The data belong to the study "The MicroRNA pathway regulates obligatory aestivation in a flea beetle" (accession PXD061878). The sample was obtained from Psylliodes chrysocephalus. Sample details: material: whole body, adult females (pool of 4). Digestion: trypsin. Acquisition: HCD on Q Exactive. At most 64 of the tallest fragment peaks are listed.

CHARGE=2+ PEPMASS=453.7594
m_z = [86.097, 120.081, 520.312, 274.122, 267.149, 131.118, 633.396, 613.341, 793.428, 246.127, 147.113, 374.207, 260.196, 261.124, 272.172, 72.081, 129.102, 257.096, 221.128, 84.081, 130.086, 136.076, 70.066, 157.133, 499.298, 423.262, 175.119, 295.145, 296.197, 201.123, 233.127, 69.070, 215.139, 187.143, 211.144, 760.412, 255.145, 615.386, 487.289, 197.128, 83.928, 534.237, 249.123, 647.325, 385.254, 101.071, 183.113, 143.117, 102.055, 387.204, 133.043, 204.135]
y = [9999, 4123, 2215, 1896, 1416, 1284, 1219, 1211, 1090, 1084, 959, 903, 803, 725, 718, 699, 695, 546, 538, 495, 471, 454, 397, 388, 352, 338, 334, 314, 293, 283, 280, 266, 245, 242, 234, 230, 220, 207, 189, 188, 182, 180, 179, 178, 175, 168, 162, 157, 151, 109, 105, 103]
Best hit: IC(+57.02)LPYLK [confident, 99%]
Modifications: carbamidomethylation on C2 | Monoisotopic mass: 905.5045 Da | Precursor error: -0.2 ppm | Matched intensity: 63% | Protein: Hydroxysteroid dehydrogenase-like protein 2 (PSYICH_LOCUS8619, A0A9P0GF12) | Position in protein: 134-140 | Order not fixed by the main ion series: none
Peak annotations:
147.113  y1
260.196  y2
423.262  y3
520.312  y4
633.396  y5
793.428  y6
274.122  b2
387.204  b3
647.325  b5
760.412  b6
129.102  y1-H2O
130.086  y1-NH3
246.127  a2
211.144  internal LP
233.127  internal PY-CO
261.124  internal PY
374.207  internal LPY
487.289  internal LPYL
534.237  internal C(+57.02)LPY
70.066  imm. P
84.081  imm. K-NH3
86.097  imm. L/I
133.043  imm. C(cam)
136.076  imm. Y